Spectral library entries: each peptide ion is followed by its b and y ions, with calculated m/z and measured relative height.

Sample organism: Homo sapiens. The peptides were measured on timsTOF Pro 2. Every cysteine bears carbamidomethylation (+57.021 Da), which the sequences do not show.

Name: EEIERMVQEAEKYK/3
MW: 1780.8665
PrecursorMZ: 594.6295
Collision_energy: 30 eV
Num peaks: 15
259.092 850 b2
438.271 919 y3
444.218 539 b7²⁺
563.284 666 y9²⁺
567.314 299 y4
638.351 999 y5
657.320 850 b5
705.856 574 y11²⁺
762.398 792 y12²⁺
767.393 700 y6
788.361 655 b6
818.388 471 b13²⁺
826.919 505 y13²⁺
887.429 436 b7
895.452 539 y7

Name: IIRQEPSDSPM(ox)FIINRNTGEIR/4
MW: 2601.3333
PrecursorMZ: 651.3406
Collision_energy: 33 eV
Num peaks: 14
383.277 291 b3
474.267 463 y4
513.764 454 b9²⁺
536.797 209 y9²⁺
562.291 954 b10²⁺
593.339 999 y10²⁺
640.378 173 b5
666.873 681 y11²⁺
740.390 844 y12²⁺
788.917 681 y13²⁺
824.462 245 b7
889.946 291 y15²⁺
939.489 409 b8
1026.521 418 b9

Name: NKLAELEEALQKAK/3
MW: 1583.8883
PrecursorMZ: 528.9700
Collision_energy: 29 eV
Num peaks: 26
294.197 653 y5²⁺
346.245 699 y3
356.229 246 b3
394.237 860 y7²⁺
399.721 530 b7²⁺
427.266 530 b4
474.303 430 y4
515.301 599 y9²⁺
556.303 722 b10²⁺
556.309 584 b5
579.822 461 y10²⁺
587.388 507 y5
615.340 277 y11²⁺
658.425 999 y6
669.393 484 b6
671.882 577 y12²⁺
684.380 369 b12²⁺
735.930 438 y13²⁺
787.467 476 y7
798.436 492 b7
916.510 438 y8
927.478 200 b8
998.515 607 b9
1029.594 430 y9
1158.636 177 y10
1229.674 177 y11

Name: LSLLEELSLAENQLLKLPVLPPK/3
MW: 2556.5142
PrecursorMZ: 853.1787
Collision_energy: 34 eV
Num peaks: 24
314.207 579 b3
341.218 929 y3
427.292 386 b4
454.302 447 y4
556.334 359 b5
650.424 333 y6
680.440 438 y12²⁺
685.377 719 b6
744.961 639 y13²⁺
763.508 219 y7
780.480 605 y14²⁺
798.461 579 b7
837.022 920 y15²⁺
880.538 666 y16²⁺
885.493 88 b8
937.080 692 y17²⁺
998.577 482 b9
1001.601 999 y18²⁺
1004.687 210 y9
1066.122 719 y19²⁺
1069.614 96 b10
1117.771 692 y10
1122.664 701 y20²⁺
1222.722 500 y22²⁺

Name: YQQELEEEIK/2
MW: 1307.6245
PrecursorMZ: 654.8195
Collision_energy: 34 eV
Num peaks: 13
292.129 539 b2
389.239 260 y3
420.188 526 b3
518.282 446 y4
549.230 533 b4
647.325 713 y5
662.314 286 b5
760.409 546 y6
889.451 699 y7
920.400 333 b7
1017.510 999 y8
1145.568 160 y9
1162.526 353 b9

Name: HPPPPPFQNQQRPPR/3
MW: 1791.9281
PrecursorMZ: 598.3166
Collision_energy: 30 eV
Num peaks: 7
369.224 754 y3
634.336 525 y10²⁺
682.863 999 y11²⁺
731.389 957 y12²⁺
779.916 686 y13²⁺
828.442 576 y14²⁺
1461.771 533 y12

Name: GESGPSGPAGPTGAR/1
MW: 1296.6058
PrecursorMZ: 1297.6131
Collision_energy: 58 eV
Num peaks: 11
303.178 352 y3
428.178 897 b5
501.278 783 y5
558.299 307 y6
726.389 568 y8
740.321 704 b9
783.411 999 y9
967.496 125 y11
1024.517 386 y12
1111.549 659 y13
1123.501 114 b14

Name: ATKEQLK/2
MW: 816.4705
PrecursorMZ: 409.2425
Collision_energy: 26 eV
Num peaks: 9
260.197 276 y2
301.187 151 b3
388.255 116 y3
430.230 237 b4
517.298 999 y4
558.288 336 b5
645.393 836 y5
671.372 194 b6
746.441 400 y6

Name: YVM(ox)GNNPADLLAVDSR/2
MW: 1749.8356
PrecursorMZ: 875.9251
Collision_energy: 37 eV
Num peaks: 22
262.151 133 y2
377.178 474 y3
410.174 689 b3
467.196 493 b4
476.246 221 y4
547.283 999 y5
581.239 392 b5
660.367 266 y6
695.282 752 b6
773.452 171 y7
863.372 158 b8
888.479 569 y8
959.516 316 y9
978.399 398 b9
1056.568 196 y10
1091.483 367 b10
1170.611 379 y11
1204.567 386 b11
1275.604 190 b12
1341.676 538 y13
1374.672 411 b13
1489.699 455 b14